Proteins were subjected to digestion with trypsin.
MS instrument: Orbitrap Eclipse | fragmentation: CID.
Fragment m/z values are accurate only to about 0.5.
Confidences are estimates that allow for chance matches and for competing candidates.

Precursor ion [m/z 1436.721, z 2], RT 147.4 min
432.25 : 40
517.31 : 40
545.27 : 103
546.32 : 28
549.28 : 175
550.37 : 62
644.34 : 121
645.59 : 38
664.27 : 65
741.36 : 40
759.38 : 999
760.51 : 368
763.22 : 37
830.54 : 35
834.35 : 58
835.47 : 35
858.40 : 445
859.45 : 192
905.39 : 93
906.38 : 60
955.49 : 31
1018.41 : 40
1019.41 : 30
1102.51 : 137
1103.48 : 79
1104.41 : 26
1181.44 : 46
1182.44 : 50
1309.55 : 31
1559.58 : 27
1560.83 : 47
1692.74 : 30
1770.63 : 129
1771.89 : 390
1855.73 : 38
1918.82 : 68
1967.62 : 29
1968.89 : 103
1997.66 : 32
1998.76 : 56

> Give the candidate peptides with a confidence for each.
(+229.16)-DSLVDVPFPNSYQYIAAVDYNPR
Match probability: 99%

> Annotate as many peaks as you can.
759.38,b5
858.40,b6
760.51,b5 isotope
859.45,b6 isotope
549.28,y4
1102.51,b8
1770.63,y15
644.34,b4
545.27,b3
905.39,y8
1103.48,b8 isotope
664.27,y5
550.37,y4 isotope
906.38,y8 isotope
834.35,y7
1181.44,y10
432.25,b2
517.31,a3
1018.41,y9
741.36,b5-H2O
763.22,y6
830.54,a6
835.47,y7 isotope
1309.55,y11
955.49,b7
1019.41,y9 isotope
546.32,b3 isotope
1559.58,y13

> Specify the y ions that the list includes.
y4, y5, y6, y7, y8, y9, y10, y11, y13 and y15.

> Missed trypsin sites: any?
It has none.

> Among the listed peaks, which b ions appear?
b2, b3, b4, b5, b6, b7 and b8.

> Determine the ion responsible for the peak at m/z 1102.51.
That's b8 at m/z 1102.51, in other words the first 8 residues (DSLVDVPF), charge 1+.